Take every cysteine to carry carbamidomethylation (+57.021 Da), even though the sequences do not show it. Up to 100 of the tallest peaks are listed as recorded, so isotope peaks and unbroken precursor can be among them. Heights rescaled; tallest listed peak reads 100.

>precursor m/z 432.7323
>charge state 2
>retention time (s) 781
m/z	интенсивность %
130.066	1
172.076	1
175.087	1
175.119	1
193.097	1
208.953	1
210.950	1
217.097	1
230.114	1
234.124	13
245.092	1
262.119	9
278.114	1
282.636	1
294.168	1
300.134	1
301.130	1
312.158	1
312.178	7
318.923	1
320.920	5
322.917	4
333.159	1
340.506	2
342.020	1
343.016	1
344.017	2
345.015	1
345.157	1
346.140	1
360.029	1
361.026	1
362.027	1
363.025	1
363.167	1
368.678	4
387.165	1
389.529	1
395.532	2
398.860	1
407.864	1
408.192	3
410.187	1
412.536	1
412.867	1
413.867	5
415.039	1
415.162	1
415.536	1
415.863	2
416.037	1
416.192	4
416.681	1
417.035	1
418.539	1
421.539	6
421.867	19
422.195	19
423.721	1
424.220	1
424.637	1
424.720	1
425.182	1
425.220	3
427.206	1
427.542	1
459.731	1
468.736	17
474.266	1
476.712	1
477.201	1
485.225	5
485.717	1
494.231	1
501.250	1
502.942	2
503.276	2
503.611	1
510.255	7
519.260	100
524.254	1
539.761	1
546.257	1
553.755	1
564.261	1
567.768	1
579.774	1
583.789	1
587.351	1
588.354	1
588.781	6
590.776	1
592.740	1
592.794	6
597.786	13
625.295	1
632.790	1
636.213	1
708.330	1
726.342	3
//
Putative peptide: YNIQQAK [uncertain, 55%]
Measured neutral mass: 863.450 Da
Assignments: 474.266 -> y4+, 587.351 -> y5+, 278.114 -> b2+, 519.260 -> b4+, 501.250 -> b4-H2O+, 423.721 -> p-H2O++, 424.220 -> p-NH3++, 424.720 -> p-NH3++ isotope, 588.354 -> y5+ isotope

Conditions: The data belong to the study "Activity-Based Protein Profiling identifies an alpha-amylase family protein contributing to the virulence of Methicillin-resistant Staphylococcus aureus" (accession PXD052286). Species of origin: Staphylococcus aureus. Conditions of this sample: strain: USA300 JE2; material: cells; medium: tryptic soy agar with 100 mM MgCl2; time: 24 h growth; extract: streptavidin enrichment of probe-labelled proteins. enzyme=trypsin. The fragmentation method was CID, and the measurements were made on LTQ Orbitrap.